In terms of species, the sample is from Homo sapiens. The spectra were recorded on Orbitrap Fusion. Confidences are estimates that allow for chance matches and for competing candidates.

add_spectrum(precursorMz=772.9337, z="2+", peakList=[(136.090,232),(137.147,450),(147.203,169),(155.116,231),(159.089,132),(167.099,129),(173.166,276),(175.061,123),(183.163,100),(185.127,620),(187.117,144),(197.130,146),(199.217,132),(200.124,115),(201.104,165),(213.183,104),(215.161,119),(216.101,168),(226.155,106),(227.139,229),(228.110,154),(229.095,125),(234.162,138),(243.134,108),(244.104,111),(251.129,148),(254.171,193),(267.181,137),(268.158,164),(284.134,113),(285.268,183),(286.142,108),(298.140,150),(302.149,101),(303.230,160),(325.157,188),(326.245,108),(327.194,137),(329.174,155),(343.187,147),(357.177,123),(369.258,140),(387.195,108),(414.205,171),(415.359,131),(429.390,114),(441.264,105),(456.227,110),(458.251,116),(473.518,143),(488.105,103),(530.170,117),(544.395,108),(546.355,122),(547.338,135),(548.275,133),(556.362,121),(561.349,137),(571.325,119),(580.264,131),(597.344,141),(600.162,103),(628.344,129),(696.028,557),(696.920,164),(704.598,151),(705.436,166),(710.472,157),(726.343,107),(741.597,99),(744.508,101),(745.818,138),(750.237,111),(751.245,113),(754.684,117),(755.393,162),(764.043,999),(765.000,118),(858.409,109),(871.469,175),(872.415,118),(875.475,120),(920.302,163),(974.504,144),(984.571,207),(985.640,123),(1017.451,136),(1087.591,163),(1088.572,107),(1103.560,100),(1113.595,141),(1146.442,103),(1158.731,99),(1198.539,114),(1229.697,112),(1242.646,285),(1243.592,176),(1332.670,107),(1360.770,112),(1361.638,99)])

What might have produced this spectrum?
{"K(+8)R(+10)EELSNVLAAMR(+10)": "very strong"}

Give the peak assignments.
- 185.127: y1
- 303.230: b2
- 327.194: y6-NH3²⁺
- 387.195: y3
- 458.251: y4
- 548.275: y10-H2O²⁺
- 571.325: y5
- 871.469: y8
- 875.475: b7
- 974.504: b8
- 984.571: y9
- 1087.591: b9
- 1113.595: y10
- 1229.697: b11
- 1242.646: y11
- 1360.770: b12

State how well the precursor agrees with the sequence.
Calculated m/z 772.9322 implies an error of +1.9 ppm.

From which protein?
Large ribosomal subunit protein eL36 (RPL36, Q9Y3U8), residues 86 to 98.

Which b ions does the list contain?
b2, b7, b8, b9, b11 and b12.

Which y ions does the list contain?
y1, y3, y4, y5, y8, y9, y10 and y11.